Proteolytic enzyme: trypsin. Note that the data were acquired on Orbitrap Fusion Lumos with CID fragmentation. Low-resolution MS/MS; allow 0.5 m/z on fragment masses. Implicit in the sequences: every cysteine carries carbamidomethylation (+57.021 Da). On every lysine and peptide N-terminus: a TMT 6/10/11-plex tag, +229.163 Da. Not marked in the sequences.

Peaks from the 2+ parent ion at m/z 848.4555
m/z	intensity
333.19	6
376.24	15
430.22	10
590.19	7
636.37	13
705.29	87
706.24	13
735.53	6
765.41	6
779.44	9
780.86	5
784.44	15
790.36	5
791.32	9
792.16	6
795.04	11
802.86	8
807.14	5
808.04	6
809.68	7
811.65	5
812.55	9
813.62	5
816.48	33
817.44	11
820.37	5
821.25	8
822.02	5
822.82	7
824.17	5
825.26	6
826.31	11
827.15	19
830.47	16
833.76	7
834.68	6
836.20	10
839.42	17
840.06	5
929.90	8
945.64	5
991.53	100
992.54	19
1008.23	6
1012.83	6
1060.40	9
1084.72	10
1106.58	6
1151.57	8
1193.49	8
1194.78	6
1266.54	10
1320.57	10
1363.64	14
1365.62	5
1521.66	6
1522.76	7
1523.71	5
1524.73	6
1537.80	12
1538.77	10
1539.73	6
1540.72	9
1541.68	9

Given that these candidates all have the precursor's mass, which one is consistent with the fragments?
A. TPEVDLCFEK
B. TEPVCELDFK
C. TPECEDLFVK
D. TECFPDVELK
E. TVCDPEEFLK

Select E (TVCDPEEFLK).

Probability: 99%
Peak annotations:
| m/z | ion |
|---|---|
| 376.24 | y_1 |
| 430.22 | b_2 |
| 590.19 | b_3 |
| 636.37 | y_3 |
| 705.29 | b_4 |
| 706.24 | b_4 isotope |
| 765.41 | y_4 |
| 784.44 | b_5-18 |
| 839.42 | precursor-18^2+ |
| 991.53 | y_6 |
| 992.54 | y_6 isotope |
| 1060.40 | b_7 |
| 1106.58 | y_7 |
| 1266.54 | y_8 |
| 1320.57 | b_9 |
| 1365.62 | y_9 |